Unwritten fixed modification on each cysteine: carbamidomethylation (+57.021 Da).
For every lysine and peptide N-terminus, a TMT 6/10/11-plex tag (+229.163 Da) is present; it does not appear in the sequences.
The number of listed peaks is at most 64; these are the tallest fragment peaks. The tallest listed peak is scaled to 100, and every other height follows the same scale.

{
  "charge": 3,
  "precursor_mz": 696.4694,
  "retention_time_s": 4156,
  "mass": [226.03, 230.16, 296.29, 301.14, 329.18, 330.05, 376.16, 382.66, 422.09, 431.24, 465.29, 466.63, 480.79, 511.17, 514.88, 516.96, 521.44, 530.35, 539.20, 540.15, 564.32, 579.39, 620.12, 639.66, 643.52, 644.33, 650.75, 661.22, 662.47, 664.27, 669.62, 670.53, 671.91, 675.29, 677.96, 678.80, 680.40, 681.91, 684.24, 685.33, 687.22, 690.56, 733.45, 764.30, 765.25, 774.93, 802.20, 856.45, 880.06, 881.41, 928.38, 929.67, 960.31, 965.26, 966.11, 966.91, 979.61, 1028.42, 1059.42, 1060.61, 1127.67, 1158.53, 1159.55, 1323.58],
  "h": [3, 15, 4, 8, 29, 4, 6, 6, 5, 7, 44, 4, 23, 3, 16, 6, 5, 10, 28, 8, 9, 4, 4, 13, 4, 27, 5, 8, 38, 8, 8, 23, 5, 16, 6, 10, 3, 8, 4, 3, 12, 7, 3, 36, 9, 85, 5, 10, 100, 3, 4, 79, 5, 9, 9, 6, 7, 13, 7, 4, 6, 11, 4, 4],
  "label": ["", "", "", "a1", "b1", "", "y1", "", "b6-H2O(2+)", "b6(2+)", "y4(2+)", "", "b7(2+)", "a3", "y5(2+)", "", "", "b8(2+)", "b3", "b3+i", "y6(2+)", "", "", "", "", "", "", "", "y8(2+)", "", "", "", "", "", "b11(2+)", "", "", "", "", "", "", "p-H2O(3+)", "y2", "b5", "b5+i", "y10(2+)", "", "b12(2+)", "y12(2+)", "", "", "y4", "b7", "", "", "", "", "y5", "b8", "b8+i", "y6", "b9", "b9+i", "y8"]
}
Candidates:
* VPIPQPVVVPVKK (99%)
Error: +0.6 ppm | Explained intensity: 71% | Backbone bonds with an ion: 9 of 12 | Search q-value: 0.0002 | Protein match: MKIAA0044 protein (Ppp2r5c, Q6ZQK4) | Position in protein: 69-81 | Precursor neutral mass: 2086.386 Da | Order not shown by the fragments: P2-I3, P4-Q5, P10-V11

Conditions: In terms of species, the sample is from Mus musculus. Protease used: trypsin. The peptide ions were fragmented by CID. Low-resolution MS/MS; allow 0.5 m/z on fragment masses.